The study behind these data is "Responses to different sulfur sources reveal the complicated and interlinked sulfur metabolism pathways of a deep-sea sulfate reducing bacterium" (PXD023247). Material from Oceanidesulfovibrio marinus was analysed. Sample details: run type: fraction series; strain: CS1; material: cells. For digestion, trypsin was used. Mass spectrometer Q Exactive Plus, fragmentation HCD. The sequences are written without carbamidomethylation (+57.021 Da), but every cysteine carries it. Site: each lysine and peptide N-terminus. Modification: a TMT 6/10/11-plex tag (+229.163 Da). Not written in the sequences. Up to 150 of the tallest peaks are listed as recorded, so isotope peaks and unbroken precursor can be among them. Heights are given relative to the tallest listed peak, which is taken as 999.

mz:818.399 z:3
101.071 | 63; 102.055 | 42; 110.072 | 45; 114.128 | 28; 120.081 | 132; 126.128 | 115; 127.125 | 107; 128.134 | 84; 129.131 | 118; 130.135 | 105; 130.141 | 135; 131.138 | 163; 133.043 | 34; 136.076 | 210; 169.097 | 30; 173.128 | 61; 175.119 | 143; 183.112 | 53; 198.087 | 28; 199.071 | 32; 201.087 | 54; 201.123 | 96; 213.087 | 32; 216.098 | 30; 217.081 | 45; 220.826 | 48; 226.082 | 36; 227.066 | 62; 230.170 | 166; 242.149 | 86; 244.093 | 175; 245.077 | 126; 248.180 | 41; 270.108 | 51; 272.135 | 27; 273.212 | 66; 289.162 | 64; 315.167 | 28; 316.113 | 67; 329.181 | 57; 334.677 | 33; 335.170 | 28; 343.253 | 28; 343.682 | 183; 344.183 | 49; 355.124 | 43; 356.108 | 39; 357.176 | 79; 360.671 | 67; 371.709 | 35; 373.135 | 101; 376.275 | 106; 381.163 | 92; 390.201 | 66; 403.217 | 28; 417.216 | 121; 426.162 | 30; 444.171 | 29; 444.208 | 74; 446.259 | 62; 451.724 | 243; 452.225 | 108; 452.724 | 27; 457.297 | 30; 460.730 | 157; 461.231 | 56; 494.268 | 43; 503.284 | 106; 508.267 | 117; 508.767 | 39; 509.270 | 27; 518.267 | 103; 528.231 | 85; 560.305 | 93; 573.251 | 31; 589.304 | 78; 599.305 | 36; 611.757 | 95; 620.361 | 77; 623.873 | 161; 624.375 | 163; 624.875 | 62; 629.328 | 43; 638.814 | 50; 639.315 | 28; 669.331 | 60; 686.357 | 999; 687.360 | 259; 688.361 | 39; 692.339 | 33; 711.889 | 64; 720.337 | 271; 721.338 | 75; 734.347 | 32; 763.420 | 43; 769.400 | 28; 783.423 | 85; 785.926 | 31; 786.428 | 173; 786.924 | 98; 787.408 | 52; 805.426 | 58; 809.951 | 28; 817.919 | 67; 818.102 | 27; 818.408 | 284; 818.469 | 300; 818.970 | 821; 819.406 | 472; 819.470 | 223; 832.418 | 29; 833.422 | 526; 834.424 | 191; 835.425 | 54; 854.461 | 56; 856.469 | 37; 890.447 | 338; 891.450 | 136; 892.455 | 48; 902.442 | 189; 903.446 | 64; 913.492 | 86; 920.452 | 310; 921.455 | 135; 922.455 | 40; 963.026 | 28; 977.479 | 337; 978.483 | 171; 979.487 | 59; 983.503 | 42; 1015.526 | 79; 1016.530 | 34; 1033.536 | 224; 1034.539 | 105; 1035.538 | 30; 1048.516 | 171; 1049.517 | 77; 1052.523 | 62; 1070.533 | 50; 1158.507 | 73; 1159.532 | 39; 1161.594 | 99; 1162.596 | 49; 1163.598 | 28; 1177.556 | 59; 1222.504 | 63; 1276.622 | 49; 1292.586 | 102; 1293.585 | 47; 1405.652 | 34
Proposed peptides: {"CIGCISLQDEASGFPATQNR": "very high"}
Mods: only the fixed ones | Calculated mass: 2452.1678 Da | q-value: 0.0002 | Precursor neutral mass: 2452.175 Da | Order taken from the database: G13-F14
Peak identities:
101.07,Q immonium
102.06,E immonium
120.08,F immonium
126.13,tag reporter
127.13,tag reporter
128.13,tag reporter
129.13,tag reporter
130.14,tag reporter
130.14,tag reporter
131.14,tag reporter
133.04,C(cam) immonium
169.10,internal-PA
173.13,internal-IS-CO
175.12,y1
183.11,internal-IS-H2O
198.09,internal-ASG-H2O
201.09,internal-EA
201.12,internal-IS
216.10,internal-ASG
217.08,internal-DE-CO
227.07,internal-DE-H2O
230.17,cleaved tag
242.15,internal-LQ
244.09,internal-QD
245.08,internal-DE
272.14,y2-NH3
289.16,y2
316.11,internal-DEA
329.18,internal-SLQ
334.68,y6-H2O²⁺
335.17,y6-NH3²⁺
343.68,y6²⁺
344.18,y6²⁺+i
355.12,internal-QDE-H2O
357.18,internal-LQD
373.14,internal-QDE
390.20,b1
417.22,y3
444.17,internal-QDEA
444.21,internal-SLQD
503.28,b2
518.27,y4
560.31,b3
589.30,y5
669.33,y6-NH3
686.36,y6
687.36,y6+i
688.36,y6+2i
692.34,a4
720.34,b4
721.34,b4+i
805.43,a5
833.42,b5
834.42,b5+i
835.43,b5+2i
890.45,y8
891.45,y8+i
892.46,a6
902.44,b6-H2O
903.45,b6-H2O+i
920.45,b6
921.46,b6+i
922.46,b6+2i
977.48,y9
978.48,y9+i
979.49,y9+2i
1015.53,b7-H2O
1016.53,b7-H2O+i
1033.54,b7
1034.54,b7+i
1035.54,b7+2i
1048.52,y10
1049.52,y10+i
1161.59,b8
1162.60,b8+i
1163.60,b8+2i
1177.56,y11
1276.62,b9
1292.59,y12
1293.59,y12+i
1405.65,b10